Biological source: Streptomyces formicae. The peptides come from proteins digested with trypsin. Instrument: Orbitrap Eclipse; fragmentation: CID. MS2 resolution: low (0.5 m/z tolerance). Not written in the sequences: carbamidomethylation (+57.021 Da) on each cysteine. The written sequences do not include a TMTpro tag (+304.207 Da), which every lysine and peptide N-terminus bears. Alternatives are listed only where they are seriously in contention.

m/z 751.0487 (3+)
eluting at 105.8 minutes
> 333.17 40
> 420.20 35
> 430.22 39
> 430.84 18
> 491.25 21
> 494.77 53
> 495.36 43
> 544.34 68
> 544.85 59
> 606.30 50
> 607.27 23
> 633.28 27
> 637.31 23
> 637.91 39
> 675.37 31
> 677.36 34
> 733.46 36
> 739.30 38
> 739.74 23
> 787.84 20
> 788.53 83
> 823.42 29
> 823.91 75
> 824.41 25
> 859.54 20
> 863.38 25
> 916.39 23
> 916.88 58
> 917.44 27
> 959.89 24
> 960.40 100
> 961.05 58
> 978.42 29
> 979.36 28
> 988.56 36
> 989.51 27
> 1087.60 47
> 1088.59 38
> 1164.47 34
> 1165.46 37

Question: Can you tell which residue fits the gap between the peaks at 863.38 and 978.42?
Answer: For a gap of 115.04, the match is aspartate (D), with residue mass 115.03.

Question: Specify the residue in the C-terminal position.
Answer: It is arginine (R).

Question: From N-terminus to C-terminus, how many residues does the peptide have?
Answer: Its length is 17 residues.

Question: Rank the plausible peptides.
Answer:
#1 EQLLAEVWDWADASGTR	99%

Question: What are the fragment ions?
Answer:
- y3 +GTR, 333.17
- y4 +S, 420.20
- y5 +A, 491.25
- y6 +D, 606.30
- y7 +A, 677.36
- y8 +W, 863.38
- y9 +D, 978.42
- y10 +W, 1164.47
- b3 +EQL, 675.37
- b5 +LA, 859.54
- b7 +EV, 1087.60
- b8^2 +W, 637.31
- b10^2 +DW, 787.84
- b11^2 +A, 823.91
- b13^2 +DA, 916.88
- b14^2 +S, 959.89
- b2-H2O or b7^2, 544.34
- b6 or b15^2, 988.56
- y6+i, 607.27
- b7+i, 1088.59

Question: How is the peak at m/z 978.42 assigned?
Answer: Ion y9 is the peak at m/z 978.42: the last 9 residues (DWADASGTR), charge 1+.